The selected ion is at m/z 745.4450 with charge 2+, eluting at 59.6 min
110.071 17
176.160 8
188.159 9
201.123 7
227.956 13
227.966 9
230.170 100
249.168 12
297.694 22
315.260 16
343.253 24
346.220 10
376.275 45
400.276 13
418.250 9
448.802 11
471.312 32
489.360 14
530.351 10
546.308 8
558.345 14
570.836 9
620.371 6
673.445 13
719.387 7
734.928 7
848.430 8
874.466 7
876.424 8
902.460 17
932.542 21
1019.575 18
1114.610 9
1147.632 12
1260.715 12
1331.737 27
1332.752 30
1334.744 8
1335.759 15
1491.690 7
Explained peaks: y1 +K(tmt) = 376.275 | y2 +L = 489.360 | y5(2+) +SC(cam)V = 418.250 | y6 +P = 932.542 | y7 +S = 1019.575 | y8 +Q = 1147.632 | b1 +(tmt)-L = 343.253 | b2 +Q = 471.312 | b3 +S = 558.345 | b6 +PSC(cam) = 902.460 | b8 +VL = 1114.610 | a1 = 315.260 | a3 = 530.351 | a6 = 874.466 | cleaved tag = 230.170
Likeliest peptide: (tmt)-LQSPSC(cam)VLK(tmt)
Match confidence: confident
Modified residues: a TMT 6/10/11-plex tag on the N-terminus, carbamidomethylation on C6 and a TMT 6/10/11-plex tag on K9
Chemical formula: C60[13C]8H118N14[15N]2O18S
Calculated monoisotopic mass: 1488.8740 Da
Error: +1.0 ppm
Cleavages seen: 7 of 8
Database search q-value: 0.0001
Protein: Lethal (3) 80Fj, isoform A (l(3)80Fj, Q7PLL6)
Position in protein: 911-919
Species: Drosophila melanogaster
Measured neutral mass: 1488.875 Da
Order taken from the database: S5-C6

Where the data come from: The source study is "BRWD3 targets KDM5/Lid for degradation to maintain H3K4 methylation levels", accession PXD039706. Species of origin: Drosophila melanogaster. The protein sample was treated with trypsin for digestion. Peptides were fragmented with HCD and the spectra were recorded on Orbitrap Fusion.